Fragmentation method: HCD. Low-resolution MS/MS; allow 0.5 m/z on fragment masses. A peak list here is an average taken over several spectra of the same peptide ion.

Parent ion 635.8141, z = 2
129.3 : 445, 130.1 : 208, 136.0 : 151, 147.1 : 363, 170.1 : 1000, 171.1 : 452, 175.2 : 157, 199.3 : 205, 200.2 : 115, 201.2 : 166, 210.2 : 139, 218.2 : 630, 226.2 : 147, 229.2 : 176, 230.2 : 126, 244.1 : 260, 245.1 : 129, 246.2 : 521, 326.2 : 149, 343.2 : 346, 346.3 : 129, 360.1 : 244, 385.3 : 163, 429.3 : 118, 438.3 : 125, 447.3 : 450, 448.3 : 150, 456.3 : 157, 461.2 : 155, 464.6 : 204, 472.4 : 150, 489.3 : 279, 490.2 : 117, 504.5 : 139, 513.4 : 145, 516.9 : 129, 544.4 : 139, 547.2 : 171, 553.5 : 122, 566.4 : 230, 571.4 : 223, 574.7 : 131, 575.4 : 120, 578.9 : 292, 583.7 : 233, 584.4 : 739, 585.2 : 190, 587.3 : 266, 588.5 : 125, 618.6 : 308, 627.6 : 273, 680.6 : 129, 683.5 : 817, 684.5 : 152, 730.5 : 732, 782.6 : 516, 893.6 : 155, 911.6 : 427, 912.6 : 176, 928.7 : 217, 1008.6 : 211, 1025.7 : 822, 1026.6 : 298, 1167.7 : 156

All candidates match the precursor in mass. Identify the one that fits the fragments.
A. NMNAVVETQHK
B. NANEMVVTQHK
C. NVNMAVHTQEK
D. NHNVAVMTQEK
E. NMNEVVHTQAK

Candidate E: NMNEVVHTQAK. Matched b and y ion counts: 8 for A, 4 for B, 3 for C, 2 for D and 16 for E.

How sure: 0.99
Peaks accounted for: 1025.7 [y9] | 683.5 [y6] | 584.4 [y5] | 218.2 [a2 or y2] | 246.2 [b2] | 782.6 [y7] | 447.3 [y4] | 911.6 [y8] | 147.1 [y1] | 343.2 [b3-NH3] | 1026.6 [y9 isotope] | 578.9 [y10^2] | 489.3 [b4] | 360.1 [b3] | 571.4 [b5-NH3] | 1008.6 [y9-NH3] | 229.2 [b2-NH3] | 912.6 [y8 isotope] | 201.2 [y2-NH3] | 456.3 [y8^2] | 461.2 [a4] | 684.5 [y6 isotope] | 448.3 [y4 isotope] | 513.4 [y9^2] | 346.3 [y3] | 429.3 [y4-H2O] | 490.2 [b4 isotope]